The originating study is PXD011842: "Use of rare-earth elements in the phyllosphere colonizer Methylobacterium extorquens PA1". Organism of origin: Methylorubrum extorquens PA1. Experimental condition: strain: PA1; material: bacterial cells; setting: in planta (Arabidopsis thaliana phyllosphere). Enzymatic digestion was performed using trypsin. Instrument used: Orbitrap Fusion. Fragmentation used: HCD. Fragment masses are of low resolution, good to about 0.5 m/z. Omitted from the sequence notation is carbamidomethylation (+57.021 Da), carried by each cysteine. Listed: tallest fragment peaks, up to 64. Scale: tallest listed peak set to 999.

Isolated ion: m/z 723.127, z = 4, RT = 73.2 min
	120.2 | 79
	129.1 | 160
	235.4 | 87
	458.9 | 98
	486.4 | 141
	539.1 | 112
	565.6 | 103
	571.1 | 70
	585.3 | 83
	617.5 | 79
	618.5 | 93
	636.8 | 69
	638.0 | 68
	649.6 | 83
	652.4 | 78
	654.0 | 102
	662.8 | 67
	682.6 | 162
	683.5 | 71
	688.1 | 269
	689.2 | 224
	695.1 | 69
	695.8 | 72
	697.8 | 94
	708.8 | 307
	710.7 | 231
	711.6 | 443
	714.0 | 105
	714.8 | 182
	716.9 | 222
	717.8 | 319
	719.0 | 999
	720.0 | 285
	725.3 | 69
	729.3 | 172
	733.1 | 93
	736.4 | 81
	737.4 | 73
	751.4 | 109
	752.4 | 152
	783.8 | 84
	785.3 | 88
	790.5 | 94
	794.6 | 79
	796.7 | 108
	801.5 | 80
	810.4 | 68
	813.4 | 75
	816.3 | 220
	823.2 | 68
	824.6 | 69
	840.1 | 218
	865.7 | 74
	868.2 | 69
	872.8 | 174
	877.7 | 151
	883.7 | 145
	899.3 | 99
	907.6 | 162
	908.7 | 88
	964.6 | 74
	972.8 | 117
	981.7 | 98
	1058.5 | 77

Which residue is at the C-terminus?
That is lysine (K).

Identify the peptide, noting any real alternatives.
{"QMLHEIGREPTPEELAEKLAMPLEK": "99%"}

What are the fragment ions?
129.1,y1-H2O
486.4,y4
565.6,y10^2+
617.5,y5
719.0,precursor-H2O^4+
752.4,b6
801.5,y7
824.6,b14^2+
840.1,y22^3+
877.7,y23^3+
907.6,b16-H2O^2+
1058.5,y9

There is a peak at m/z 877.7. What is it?
Peak m/z 877.7 -> y23^3+: the last 23 residues (LHEIGREPTPEELAEKLAMPLEK), charge 3+.